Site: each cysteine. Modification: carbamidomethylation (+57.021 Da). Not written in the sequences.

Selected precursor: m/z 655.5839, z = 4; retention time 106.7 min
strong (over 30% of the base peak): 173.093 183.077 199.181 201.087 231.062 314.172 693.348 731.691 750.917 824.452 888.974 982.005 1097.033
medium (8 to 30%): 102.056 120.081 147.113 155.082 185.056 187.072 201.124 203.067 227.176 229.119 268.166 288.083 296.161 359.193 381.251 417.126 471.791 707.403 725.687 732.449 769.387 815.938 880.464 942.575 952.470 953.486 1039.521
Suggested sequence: EALIDN(+0.98)GEEFSGRGNSPISQRITK
Posterior probability: 99%
Modifications: deamidation on N6
Formula: C110H179N33O41
Mass error: +4.9 ppm
Source protein: Cytochrome P450 2C8 (CYP2C8, P10632)
Residues: 85-108
Taxon: Homo sapiens
Order not fixed by the main ion series: E1-A2, G12-S16, P17-T23
Fragment matches:
ion	m/z
a(1)	102.056
F immonium	120.081
y(1)	147.113
a(2)	173.093
b(2)-H2O	183.077
int(GE)	187.072
int(LI-CO)	199.181
b(2)	201.087
int(IS)	201.124
int(DN(+0.98)-CO)	203.067
int(LI)	227.176
int(ID)	229.119
int(DN(+0.98))	231.062
int(DN(+0.98)G)	288.083
b(3)-H2O	296.161
b(3)	314.172
int(DN(+0.98)GE)	417.126
y(8)²⁺	471.791
y(19)³⁺	693.348
y(13)²⁺	707.403
y(20)³⁺	731.691
y(14)²⁺	750.917
y(21)³⁺	769.387
y(15)-NH3²⁺	815.938
y(15)²⁺	824.452
y(16)-NH3²⁺	880.464
y(16)²⁺	888.974
y(8)	942.575
y(17)²⁺	953.486
y(18)²⁺	982.005
y(19)²⁺	1039.521
y(20)²⁺	1097.033

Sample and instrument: Origin (species): Homo sapiens. Sample conditions: method: Q Exactive, LC-MS/MS. For digestion, trypsin was used. Peptide fragmentation: HCD.